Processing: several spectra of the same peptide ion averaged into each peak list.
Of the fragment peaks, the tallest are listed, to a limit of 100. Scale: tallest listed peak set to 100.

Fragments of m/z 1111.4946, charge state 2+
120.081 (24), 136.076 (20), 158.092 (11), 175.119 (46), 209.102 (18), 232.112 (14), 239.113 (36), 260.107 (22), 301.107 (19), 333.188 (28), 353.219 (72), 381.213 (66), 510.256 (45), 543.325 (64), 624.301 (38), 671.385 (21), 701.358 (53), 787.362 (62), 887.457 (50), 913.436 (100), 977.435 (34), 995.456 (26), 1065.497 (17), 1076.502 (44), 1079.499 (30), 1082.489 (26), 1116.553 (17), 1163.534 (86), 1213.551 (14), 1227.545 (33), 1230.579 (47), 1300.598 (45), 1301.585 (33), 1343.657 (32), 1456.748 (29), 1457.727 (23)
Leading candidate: Q[Gln->pyro-Glu]VGLENYAHSYPDELSGGM[Oxidation]R
Estimated confidence: high
Other contenders: none close
Modified residues: cyclisation to pyroglutamate on Q1 and oxidation on M19
Molecular formula: C95H140N26O34S
Calculated mass: 2220.9746 Da
Species: Escherichia coli
Order taken from the database: Q1-L4, A8-H9, P12-M19
Fragment ions:
913.436	y9-64
1163.534	y11-64
353.219	a4
381.213	b4
787.362	b7
701.358	y7-64
175.119	y1
1300.598	y12-64
510.256	b5
1076.502	y10-64
624.301	b6
977.435	y9
1301.585	y12-64 iso1
1079.499	precursor-64^2
1082.489	b10
995.456	b9
136.076	Imm-Y
158.092	y1-17

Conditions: Material from Escherichia coli was analysed. Peptides were fragmented with HCD.